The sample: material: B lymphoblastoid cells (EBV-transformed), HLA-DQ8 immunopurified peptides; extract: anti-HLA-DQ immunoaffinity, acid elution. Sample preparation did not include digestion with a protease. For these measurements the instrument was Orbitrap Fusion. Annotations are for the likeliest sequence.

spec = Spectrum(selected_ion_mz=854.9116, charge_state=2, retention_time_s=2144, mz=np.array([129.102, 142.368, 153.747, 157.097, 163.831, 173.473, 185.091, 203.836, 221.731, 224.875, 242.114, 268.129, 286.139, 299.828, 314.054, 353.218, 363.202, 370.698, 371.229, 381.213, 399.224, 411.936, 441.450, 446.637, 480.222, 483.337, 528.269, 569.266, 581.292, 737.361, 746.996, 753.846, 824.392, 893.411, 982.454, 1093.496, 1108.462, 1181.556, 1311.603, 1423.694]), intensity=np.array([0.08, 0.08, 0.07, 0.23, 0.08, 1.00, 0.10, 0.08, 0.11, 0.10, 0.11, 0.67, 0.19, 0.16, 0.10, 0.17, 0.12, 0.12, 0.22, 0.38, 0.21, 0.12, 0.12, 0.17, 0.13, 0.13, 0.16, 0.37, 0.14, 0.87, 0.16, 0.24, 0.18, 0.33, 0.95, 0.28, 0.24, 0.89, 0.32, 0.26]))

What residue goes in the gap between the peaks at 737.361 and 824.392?
gap=87.031; residue=serine (S); residue mass=87.032

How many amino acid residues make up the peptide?
The peptide has 17 residues.

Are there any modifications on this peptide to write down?
The answer is no.

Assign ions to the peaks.
982.454 is y(10), 1181.556 is y(12), 737.361 is y(7), 268.129 is b(3)-H2O, 381.213 is b(4)-H2O, 569.266 is y(5), 1093.496 is y(11)-NH3, 1423.694 is y(14), 753.846 is b(15)^2+, 157.097 is a(2), 371.229 is a(4), 399.224 is b(4), 286.139 is b(3), 824.392 is y(8), 528.269 is b(5), 581.292 is b(6)-H2O, 480.222 is int HDNI, 185.091 is b(2)

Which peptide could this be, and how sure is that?
SPTIEAQGTSPAHDNIA [0.99]

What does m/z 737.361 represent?
m/z 737.361: y(7), the last 7 residues (PAHDNIA), charge 1+.

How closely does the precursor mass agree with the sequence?
Calculation gives m/z 854.9105, hence an error of +1.3 ppm.

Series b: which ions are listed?
b2, b3, b4, b5 and b15.

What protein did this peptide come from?
Inositol 1,4,5-triphosphate receptor associated 2 (IRAG2, Q12912), residues 131 to 147.